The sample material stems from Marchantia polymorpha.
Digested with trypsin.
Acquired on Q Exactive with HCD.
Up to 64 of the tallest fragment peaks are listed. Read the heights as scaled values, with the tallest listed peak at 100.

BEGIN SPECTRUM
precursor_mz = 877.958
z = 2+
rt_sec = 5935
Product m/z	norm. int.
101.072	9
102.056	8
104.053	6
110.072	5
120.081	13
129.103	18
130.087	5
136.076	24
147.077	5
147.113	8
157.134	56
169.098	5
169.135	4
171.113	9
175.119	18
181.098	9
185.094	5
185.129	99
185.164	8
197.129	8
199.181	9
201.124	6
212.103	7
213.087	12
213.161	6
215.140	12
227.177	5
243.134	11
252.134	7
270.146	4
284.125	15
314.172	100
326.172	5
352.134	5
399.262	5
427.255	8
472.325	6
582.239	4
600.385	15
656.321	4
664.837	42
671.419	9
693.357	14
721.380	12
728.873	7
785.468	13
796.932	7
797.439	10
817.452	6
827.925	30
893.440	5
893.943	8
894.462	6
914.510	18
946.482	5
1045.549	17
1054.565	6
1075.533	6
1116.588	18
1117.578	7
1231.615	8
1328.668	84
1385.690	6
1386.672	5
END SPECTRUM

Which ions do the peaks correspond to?
  175.12 y1
  472.33 y4
  600.39 y6
  671.42 y7
  785.47 y8
  914.51 y9
  1045.55 y10
  1116.59 y11
  1231.62 y12
  1328.67 y13
  664.84 y13^2
  721.38 y14^2
  185.13 b2
  314.17 b3
  427.26 b4
  656.32 y13-NH3^2
  157.13 a2
  399.26 a4
  185.09 int PD-CO
  199.18 int LI-CO
  213.09 int PD
  215.14 int IE-CO
  227.18 int LI
  243.13 int IE
  284.13 int PDA
  326.17 int LPD
  102.06 Imm-E
  104.05 Imm-M

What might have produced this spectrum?
* AIELPDAMENAGAALIR	0.99

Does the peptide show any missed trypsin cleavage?
No, none.